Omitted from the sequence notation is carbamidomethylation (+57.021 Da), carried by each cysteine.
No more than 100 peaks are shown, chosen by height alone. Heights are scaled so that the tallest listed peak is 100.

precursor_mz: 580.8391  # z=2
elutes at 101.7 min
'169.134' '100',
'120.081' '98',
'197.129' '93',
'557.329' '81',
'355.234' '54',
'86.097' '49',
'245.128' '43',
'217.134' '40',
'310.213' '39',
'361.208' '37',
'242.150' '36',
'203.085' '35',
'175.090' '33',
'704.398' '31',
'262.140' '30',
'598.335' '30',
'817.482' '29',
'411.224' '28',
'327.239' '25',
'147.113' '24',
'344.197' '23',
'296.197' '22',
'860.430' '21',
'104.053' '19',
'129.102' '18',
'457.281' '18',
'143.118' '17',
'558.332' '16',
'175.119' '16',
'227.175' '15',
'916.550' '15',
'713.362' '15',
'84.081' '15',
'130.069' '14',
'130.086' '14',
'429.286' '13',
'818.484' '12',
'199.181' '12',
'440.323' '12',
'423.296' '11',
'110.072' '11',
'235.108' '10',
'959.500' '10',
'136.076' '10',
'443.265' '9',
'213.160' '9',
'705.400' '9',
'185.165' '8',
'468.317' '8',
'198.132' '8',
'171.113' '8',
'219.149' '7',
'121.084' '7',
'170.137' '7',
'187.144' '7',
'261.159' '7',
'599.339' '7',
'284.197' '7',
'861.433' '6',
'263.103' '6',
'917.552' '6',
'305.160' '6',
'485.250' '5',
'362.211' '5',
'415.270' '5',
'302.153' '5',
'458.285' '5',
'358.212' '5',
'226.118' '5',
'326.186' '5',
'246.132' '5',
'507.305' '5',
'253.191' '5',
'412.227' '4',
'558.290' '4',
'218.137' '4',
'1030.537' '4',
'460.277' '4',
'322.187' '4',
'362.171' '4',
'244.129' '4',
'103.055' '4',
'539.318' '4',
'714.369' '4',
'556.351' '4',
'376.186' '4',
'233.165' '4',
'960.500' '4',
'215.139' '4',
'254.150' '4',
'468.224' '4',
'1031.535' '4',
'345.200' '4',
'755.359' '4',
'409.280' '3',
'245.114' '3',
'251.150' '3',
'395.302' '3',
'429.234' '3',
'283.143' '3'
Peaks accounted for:
147.113: y1+
262.140: y2+
361.208: y3+
460.277: y4+
557.329: y5+
704.398: y6+
817.482: y7+
916.550: y8+
507.305: y9++
245.128: b2+
344.197: b3+
457.281: b4+
129.102: y1-H2O+
130.086: y1-NH3+
244.129: y2-H2O+
245.114: y2-NH3+
539.318: y5-H2O+
326.186: b3-H2O+
217.134: a2+
429.286: a4+
296.197: internal PVV
310.213: internal PVL
358.212: internal LFP
411.224: internal PVVD
443.265: internal FPVV
84.081: immonium K-NH3
86.097: immonium L/I
120.081: immonium F
121.084: immonium F 13C
218.137: a2+ 13C
246.132: b2+ 13C
345.200: b3+ 13C
362.211: y3+ 13C
412.227: internal PVVD 13C
458.285: b4+ 13C
558.332: y5+ 13C
705.400: y6+ 13C
818.484: y7+ 13C
917.552: y8+ 13C
Peptide matches:
* FPVLFPVVDK 0.99
Mods: none
Formula: C59H89N11O13
Calculated mass: 1159.6641 Da
Precursor mass error: -0.4 ppm
Matched intensity: 49%
Backbone bonds with an ion: 9 of 9
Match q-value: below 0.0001
Measured neutral mass: 1159.664 Da
Likely also present: MAVFDLYFR, 2+, precursor 581.29. Ions: y1+ 175.119, b2+ 203.085, b3+ 302.153, y2+ 322.187, y3+ 485.250, y4+ 598.335, y5+ 713.362, y6+ 860.430, y7+ 959.500, y8+ 1030.537

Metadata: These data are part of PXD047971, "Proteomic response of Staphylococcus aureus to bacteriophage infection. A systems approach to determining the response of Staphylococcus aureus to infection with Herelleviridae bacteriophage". The sample material stems from Staphylococcus aureus. Sample conditions: strain: SA191REV (sequence type 239); material: cells; medium: LB. Proteins were subjected to digestion with trypsin. Mass spectrometer: Q Exactive HF.